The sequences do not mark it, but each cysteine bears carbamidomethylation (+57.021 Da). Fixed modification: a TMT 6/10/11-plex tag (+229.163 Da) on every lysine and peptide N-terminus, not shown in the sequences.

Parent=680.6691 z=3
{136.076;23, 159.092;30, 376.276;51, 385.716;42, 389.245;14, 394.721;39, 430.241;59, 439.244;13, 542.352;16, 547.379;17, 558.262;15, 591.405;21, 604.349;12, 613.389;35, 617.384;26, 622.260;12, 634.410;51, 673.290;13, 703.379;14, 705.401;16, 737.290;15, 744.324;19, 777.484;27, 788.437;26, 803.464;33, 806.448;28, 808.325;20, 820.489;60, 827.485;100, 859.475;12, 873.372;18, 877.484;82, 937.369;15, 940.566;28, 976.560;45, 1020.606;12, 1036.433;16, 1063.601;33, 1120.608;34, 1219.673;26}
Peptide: AIQAVDIYEADGENM(ox)R
Match confidence: 99%
Modified residues: oxidation on M15; Chemical formula: C83[13C]4H139N22[15N]O31S; Monoisotopic mass: 2038.9833 Da; Explained intensity: 30%; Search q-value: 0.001; Species: Chlamydomonas reinhardtii; Measured neutral mass: 2038.985 Da
Annotation: b6 at 827.485, b4 at 613.389, b7 at 940.566, imm. Y at 136.076, y7 at 808.325, y7-CH4SO at 744.324, y8-CH4SO at 873.372, y9-CH4SO at 1036.433, b3 at 542.352, y5-CH4SO at 558.262, y6 at 737.290, y8 at 937.369, y6-CH4SO at 673.290, y5 at 622.260

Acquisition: In terms of species, the sample is from Chlamydomonas reinhardtii. Conditions of this sample: material: extracellular vesicles from culture medium. Proteolysis was carried out with trypsin. Setup: Orbitrap Fusion, HCD.